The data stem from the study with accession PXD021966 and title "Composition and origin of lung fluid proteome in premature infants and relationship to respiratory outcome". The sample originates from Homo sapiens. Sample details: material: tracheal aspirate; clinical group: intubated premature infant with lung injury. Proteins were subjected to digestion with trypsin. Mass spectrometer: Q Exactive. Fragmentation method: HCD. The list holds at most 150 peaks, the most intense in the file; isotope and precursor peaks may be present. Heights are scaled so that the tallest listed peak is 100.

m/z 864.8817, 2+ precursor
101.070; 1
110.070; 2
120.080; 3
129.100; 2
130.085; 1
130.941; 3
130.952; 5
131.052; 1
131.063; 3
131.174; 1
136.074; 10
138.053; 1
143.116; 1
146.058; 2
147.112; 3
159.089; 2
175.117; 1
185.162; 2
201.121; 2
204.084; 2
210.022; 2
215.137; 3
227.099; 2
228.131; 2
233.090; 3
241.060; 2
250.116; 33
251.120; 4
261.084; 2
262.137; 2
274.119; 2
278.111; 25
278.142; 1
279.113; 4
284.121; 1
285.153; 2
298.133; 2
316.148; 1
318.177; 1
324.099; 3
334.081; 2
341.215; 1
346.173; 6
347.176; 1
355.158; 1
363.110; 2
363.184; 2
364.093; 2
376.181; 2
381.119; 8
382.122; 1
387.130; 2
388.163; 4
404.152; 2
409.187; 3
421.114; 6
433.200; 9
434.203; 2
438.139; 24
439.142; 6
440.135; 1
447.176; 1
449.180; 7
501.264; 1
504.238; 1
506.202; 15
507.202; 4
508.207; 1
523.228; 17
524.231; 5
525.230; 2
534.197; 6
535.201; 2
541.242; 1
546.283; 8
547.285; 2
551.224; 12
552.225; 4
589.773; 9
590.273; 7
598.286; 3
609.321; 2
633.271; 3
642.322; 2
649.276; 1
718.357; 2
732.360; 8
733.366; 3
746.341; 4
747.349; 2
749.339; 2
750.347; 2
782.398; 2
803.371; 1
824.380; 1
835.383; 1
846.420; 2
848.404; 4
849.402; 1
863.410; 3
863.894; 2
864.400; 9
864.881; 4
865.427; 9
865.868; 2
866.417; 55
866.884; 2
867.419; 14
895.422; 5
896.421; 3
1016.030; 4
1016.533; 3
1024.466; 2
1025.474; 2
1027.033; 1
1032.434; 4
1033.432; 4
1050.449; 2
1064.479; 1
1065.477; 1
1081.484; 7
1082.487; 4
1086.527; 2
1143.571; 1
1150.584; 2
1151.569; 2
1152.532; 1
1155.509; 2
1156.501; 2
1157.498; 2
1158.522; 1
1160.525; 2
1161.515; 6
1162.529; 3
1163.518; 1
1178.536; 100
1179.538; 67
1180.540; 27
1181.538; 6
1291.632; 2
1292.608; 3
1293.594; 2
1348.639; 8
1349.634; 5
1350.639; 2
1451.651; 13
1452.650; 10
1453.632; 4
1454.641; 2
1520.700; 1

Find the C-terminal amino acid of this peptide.
That is lysine (K).

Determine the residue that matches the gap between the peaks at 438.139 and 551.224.
That is a gap of 113.085, so it matches leucine or isoleucine (L/I) (residue mass 113.084).

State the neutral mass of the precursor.
From (m/z − 1.00728) × 2 we get 1727.749 Da.

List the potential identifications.
  NYCGLPGEYWLGNDK 99%

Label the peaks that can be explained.
y1	147.11
y2	262.14
y3	376.18
y4	433.20
y5	546.28
y6	732.36
y7	895.42
y8	1024.47
y9	1081.48
y9²⁺	541.24
y10	1178.54
y10²⁺	589.77
y12	1348.64
y13	1451.65
b2	278.11
b3	381.12
b4	438.14
b5	551.22
y1-H2O	129.10
y1-NH3	130.09
y10-H2O	1160.53
y10-NH3	1161.52
b2-NH3	261.08
b3-H2O	363.11
b3-NH3	364.09
b4-NH3	421.11
b5-NH3	534.20
a2	250.12
a5	523.23
precursor²⁺	864.88
internal-CGL	274.12
internal-PGE	284.12
internal-LGN	285.15
internal-YCG	324.10
internal-PGEYWL	746.34
immonium Y	136.07
immonium W	159.09
a2 M+1	251.12
b2 M+1	279.11
b3 M+1	382.12
y4 M+1	434.20
b4 M+1	439.14
a5 M+1	524.23
a5 M+2	525.23
b5-NH3 M+1	535.20
y5 M+1	547.29
b5 M+1	552.23
y10²⁺ M+1	590.27
y6 M+1	733.37
internal-PGEYWL M+1	747.35
y7 M+1	896.42
y8 M+1	1025.47
y9 M+1	1082.49
y10 M+1	1179.54
y10 M+2	1180.54
y10 M+3	1181.54
y12 M+1	1349.63
y12 M+2	1350.64
y13 M+1	1452.65

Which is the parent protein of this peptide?
Fibrinogen beta chain (FGB, P02675), residues 314 to 328.